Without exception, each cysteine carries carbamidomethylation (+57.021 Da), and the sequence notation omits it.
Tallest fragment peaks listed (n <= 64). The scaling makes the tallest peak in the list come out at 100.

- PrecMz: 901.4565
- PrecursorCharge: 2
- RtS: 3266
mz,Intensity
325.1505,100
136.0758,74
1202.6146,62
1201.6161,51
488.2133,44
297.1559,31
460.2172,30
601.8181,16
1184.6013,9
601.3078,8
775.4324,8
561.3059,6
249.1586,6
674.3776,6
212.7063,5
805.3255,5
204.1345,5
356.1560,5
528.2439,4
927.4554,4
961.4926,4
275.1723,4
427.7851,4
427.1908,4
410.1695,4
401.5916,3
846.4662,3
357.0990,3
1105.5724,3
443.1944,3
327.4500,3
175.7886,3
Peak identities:
204.1345 y2
275.1723 y3
561.3059 y6
674.3776 y7
775.4324 y8
846.4662 y9
1201.6161 y13
325.1505 b3
488.2133 b4
1184.6013 y13-17
297.1559 a3
460.2172 a4
356.1560 int PGSN
427.1908 int PGSNA
528.2439 int PGSNAT
136.0758 imm Y
1202.6146 y13 isotope
First choice: (pyro)-QNVYIPGSNATLTNAAGK, probability 0.99
Mods: cyclisation to pyroglutamate on the N-terminus | Calculated monoisotopic mass: 1800.9006 Da | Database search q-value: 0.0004 | Neutral mass: 1800.898 Da | Order not fixed by the main ion series: Q1-V3, P6-N9, T13-A15, G17-K18

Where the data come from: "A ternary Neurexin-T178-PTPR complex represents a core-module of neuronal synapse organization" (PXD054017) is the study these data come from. Species listed for the study: Mus musculus and Rattus norvegicus. Digestion protease: trypsin.